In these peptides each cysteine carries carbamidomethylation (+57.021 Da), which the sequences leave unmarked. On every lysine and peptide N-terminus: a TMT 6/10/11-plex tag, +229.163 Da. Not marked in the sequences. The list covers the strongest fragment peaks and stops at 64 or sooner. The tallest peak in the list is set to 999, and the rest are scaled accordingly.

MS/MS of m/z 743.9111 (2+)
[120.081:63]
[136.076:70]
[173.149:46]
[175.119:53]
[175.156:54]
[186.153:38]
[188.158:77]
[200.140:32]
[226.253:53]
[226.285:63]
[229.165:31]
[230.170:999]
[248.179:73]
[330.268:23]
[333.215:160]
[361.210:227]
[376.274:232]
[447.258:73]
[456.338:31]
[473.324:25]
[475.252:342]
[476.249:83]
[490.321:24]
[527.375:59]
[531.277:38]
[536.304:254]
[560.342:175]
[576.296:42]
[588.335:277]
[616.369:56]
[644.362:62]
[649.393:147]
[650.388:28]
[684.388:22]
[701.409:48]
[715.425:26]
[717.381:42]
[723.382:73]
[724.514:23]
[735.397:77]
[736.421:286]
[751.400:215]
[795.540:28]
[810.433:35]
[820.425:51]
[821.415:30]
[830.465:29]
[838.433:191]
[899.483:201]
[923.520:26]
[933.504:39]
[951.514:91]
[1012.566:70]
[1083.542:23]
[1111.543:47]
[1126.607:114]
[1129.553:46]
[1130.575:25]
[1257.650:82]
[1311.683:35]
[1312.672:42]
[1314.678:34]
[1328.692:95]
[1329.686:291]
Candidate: MNLYSLCK (0.99)
Calculated monoisotopic mass: 1485.8089 Da; Intensity explained: 68%; Bonds covered: 7 of 7; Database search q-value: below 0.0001; Protein match: Serine/threonine-protein kinase Nek7 (NEK7, Q8TDX7); Location: 241-248; Taxon: Homo sapiens; Measured neutral mass: 1485.808 Da; Order not shown by the fragments: none
Interpreted peaks: 230.17 cleaved tag; 475.25 b2; 736.42 y4; 588.34 b3; 536.30 y2; 376.27 y1; 361.21 b1; 751.40 b4; 899.48 y5; 838.43 b5; 560.34 a3; 333.22 a1; 649.39 y3; 1126.61 y7; 951.51 b6; 735.40 precursor-NH3++; 447.26 a2; 136.08 imm Y; 1012.57 y6; 820.43 b5-H2O; 1111.54 b7; 933.50 b6-H2O; 810.43 a5; 923.52 a6

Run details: Taxon: Homo sapiens. Experimental condition: strain: SaOS-2; material: osteosarcoma cells; tmt mix: MST4 overexpression and empty vector control, three replicates each. Proteolysis was carried out with trypsin. The fragmentation method was HCD, and the measurements were made on Orbitrap Fusion.